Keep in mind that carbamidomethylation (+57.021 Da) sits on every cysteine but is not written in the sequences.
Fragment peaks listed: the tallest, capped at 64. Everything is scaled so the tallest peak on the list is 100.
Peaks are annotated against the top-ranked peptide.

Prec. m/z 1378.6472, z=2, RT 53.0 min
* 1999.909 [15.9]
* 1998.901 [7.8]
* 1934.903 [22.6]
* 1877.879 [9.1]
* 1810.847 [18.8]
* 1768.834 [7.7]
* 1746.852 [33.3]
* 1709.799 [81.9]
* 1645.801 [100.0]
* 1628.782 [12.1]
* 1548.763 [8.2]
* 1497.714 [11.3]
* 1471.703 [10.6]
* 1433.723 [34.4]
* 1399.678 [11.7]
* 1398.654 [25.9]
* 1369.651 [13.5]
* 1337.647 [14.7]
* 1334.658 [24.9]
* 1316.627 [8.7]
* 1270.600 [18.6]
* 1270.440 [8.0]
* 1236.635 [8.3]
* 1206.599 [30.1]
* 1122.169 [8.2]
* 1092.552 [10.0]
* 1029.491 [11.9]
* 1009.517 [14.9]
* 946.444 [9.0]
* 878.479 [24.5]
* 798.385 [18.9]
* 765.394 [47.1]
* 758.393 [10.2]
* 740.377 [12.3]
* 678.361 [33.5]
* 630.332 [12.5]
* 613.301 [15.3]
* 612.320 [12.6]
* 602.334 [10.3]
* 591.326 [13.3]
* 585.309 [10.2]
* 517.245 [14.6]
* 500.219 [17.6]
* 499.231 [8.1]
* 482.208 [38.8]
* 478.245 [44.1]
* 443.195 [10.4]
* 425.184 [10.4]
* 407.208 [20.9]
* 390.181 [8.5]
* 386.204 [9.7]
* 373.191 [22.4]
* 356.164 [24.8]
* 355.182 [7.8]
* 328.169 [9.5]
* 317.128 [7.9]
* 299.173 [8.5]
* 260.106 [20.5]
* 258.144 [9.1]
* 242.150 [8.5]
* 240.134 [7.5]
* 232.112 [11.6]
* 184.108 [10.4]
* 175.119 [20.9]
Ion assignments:
mz,ion
175.119,y1
232.112,a2
240.134,LSG-H2O internal
242.150,IQ internal
258.144,LSG internal
260.106,b2
299.173,GIQ internal
317.128,QGM internal
355.182,b3-H2O
356.164,b3-NH3
373.191,b3
386.204,SGIQ internal
390.181,y3-NH3
407.208,y3
443.195,b4-NH3
478.245,y4
499.231,b5-H2O
500.219,b5-NH3
517.245,b5
591.326,y5
602.334,a6
612.320,b6-H2O
613.301,b6-NH3
630.332,b6
678.361,y6
740.377,b7-H2O
758.393,b7
765.394,y7
798.385,b8-NH3
878.479,y8
946.444,b9
1009.517,y9
1029.491,b10-H2O
1092.552,y10-CH4SO
1206.599,y11-CH4SO
1270.600,y11
1334.658,y12-CH4SO
1369.651,parent-H2O++
1398.654,y12
1433.723,y13-CH4SO
1497.714,y13
1645.801,y15-CH4SO
1709.799,y15
1746.852,y16-CH4SO
1810.847,y16
1934.903,y18-CH4SO
1998.901,y18
1999.909,y18 isotope
Peptide call: QMLSGIQGMTPDVQNM[Oxidation]MLSSIATMR - 0.50 or QMLSGIQGMTPDVQNM[Oxidation]MLSSLATMR - 0.50
Neutral mass: 2755.280 Da

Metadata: The sample comes from Prevotella intermedia ATCC 25611 = DSM 20706. Experimental condition: strain: ATCC 25611. Proteins were cut into peptides with trypsin. The instrument in this experiment was Orbitrap Fusion Lumos.